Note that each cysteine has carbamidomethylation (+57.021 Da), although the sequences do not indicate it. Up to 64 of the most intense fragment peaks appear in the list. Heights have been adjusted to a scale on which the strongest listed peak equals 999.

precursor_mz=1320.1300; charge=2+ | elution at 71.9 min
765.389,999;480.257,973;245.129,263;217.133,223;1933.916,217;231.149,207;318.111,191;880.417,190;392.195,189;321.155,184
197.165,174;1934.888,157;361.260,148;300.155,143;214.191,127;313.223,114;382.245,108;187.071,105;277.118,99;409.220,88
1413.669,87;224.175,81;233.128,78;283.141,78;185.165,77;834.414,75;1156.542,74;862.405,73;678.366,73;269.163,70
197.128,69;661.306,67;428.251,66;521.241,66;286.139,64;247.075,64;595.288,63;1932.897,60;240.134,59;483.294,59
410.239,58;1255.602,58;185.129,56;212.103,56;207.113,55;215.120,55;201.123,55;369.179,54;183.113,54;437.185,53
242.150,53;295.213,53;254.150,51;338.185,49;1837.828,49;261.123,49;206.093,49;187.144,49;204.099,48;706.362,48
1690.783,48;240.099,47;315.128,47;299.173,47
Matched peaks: y2 +YR 338.185 | y3 +A 409.220 | y4 +A 480.257 | y5 +D 595.288 | y7 +GI 765.389 | y8 +N(+0.98) 880.417 | y10 +FE 1156.542 | y11 +V 1255.602 | y13 +GT 1413.669 | y17 1933.916 | b3 +KIA 313.223 | b4 +D 428.251 | b6 +MF 706.362 | y2-NH3 321.155 | y3-NH3 392.195 | y8-H2O 862.405 | b2-H2O 224.175 | b3-H2O 295.213 | b4-H2O 410.239 | a2 214.191 | a6 678.366 | TV-H2O internal 183.113 | IA internal 185.129 | AD internal 187.071 | TV internal 201.123 | FP-CO internal 217.133 | FP internal 245.129 | DM internal 247.075 | FE internal 277.118 | N(+0.98)GI internal 286.139 | IAD internal 300.155 | ADM internal 318.111 | PFFE internal 521.241
Putative peptide: KIADMFPFFEGTVFEN(+0.98)GIDAAYR
Match confidence: confident, 99%
Lower-ranked matches: nothing close
PTMs: deamidation on N16; Elemental formula: C123H175N27O36S; Mass error: +1.5 ppm; Intensity explained: 70%; Cleavages seen: 12 of 22; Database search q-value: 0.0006; Observed mass: 2638.245 Da

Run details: Protease: trypsin. Note that fragmentation was by HCD.